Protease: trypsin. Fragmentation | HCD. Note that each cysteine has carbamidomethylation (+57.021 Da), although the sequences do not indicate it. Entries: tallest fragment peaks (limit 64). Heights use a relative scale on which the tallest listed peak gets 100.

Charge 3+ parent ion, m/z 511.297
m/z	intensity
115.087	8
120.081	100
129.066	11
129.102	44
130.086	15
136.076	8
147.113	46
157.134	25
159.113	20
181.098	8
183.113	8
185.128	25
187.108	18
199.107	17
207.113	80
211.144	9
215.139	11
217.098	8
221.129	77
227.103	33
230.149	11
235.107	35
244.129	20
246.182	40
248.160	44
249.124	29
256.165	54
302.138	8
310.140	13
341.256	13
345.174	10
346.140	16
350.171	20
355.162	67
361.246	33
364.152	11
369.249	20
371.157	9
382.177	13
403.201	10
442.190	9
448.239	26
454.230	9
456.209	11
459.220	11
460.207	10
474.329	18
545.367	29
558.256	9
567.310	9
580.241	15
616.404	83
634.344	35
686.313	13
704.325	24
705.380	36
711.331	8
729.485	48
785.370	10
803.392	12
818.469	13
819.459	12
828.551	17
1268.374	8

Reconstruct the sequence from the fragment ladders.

Neutral mass 1530.869 Da (precursor m/z 511.297, 3+).

y series, reading in from the C-terminus, initial value water plus a proton (19.018):
y1 147.113: +128.095 = K
y2 248.160: +101.047 = T
y3 361.246: +113.086 = L/I
y4 474.329: +113.083 = L/I
y5 545.367: +71.038 = A
y6 616.404: +71.037 = A
y7 729.485: +113.081 = L/I
y8 828.551: +99.066 = V
Last y ion to MH+: 703.33 = unidentified residues

Starting from a proton (1.007), the b series reads from the N-terminus:
b2 249.124: +248.117 = tentatively F + T, order unknown
b3 350.171: +101.047 = T
b 704.325: +354.154 = unidentified residues
b 803.392: +99.067 = V

From these steps alone: <248.117>T<354.154>VLAALLTK. Read L as L or I.

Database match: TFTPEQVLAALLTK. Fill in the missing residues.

TF accounts for the 248.117 gap (calc. 248.116).
PEQ accounts for the 354.154 gap (calc. 354.154).
Peptide mass: 1530.866 Da (calculated).

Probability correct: 0.99
Labelled peaks: immonium F at 120.081; y1-H2O at 129.102; y1-NH3 at 130.086; y1 at 147.113; internal LA-CO at 157.134; internal TP-H2O at 181.098; internal LA at 185.128; internal TP at 199.107; internal LT at 215.139; a2 at 221.129; internal PE at 227.103; y2-H2O at 230.149; y2 at 248.160; b2 at 249.124; internal LAA at 256.165; b3 at 350.171; internal PEQ at 355.162; y3 at 361.246; internal LAAL at 369.249; internal PEQV at 454.230; internal TPEQ at 456.209; y4 at 474.329; y5 at 545.367; b5-H2O at 558.256; internal PEQVL at 567.310; y6 at 616.404; b6-H2O at 686.313; b6 at 704.325; y7 at 729.485; b7 at 803.392; y8 at 828.551